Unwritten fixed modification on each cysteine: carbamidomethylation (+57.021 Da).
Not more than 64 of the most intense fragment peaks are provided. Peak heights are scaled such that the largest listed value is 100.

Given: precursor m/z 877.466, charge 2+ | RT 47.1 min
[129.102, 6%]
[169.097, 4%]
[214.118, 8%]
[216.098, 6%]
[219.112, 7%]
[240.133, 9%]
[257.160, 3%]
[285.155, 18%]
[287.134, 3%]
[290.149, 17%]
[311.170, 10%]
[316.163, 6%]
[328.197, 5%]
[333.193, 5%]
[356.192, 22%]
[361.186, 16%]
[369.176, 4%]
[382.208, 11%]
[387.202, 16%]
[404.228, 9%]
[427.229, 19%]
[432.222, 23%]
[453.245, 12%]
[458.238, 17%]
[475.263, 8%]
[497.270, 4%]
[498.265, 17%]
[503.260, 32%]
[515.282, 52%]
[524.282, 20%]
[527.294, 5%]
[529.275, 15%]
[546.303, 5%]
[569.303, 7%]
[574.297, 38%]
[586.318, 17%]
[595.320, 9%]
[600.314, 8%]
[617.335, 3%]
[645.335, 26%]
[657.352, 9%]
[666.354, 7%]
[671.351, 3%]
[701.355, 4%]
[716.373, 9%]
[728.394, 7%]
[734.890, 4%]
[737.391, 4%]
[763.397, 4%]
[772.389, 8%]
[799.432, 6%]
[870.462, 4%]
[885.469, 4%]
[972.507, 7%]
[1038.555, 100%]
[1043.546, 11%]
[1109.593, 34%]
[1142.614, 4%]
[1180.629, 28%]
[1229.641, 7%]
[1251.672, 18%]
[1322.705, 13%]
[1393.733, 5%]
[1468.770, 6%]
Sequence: FAAAAAAAAPAAAAAAPAAEK
Posterior probability: 0.99
Other candidates: nothing close
Formula: C78H124N22O24
Calculated mass: 1752.9159 Da
Bonds covered: 14 of 20
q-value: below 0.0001
Protein: 60S acidic ribosomal protein P0 (100114285, A0A7M7QVV3)
Taxon: Nasonia vitripennis
Order not fixed by the main ion series: F1-A2, P10-A11, P17-K21
Identified fragments: y12 at 1038.555, y5 at 515.282, b7 at 574.297, y13 at 1109.593, b6 at 503.260, y14 at 1180.629, b8 at 645.335, b5 at 432.222, y15 at 1251.672, internal AAAA at 285.155, b3 at 290.149, y6 at 586.318, b4 at 361.186, y16 at 1322.705, internal PAAAAA at 453.245, internal PAAAA at 382.208, internal AAAP at 311.170, a5 at 404.228, internal AAP at 240.133, b9 at 716.373, y7 at 657.352, internal AAA at 214.118, a6 at 475.263, y8 at 728.394, b2 at 219.112, y9 at 799.432, y1-H2O at 129.102, a7 at 546.303, y17 at 1393.733, a4 at 333.193, internal AP at 169.097, internal PAAE at 369.176, y10 at 870.462, y5-H2O at 497.270, y15-H2O^2 at 617.335

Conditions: The sample was obtained from Nasonia vitripennis. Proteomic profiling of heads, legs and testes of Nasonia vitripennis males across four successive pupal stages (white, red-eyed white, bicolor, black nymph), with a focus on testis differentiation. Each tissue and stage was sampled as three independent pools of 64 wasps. The protease here was trypsin. Instrument for these spectra: Q Exactive HF.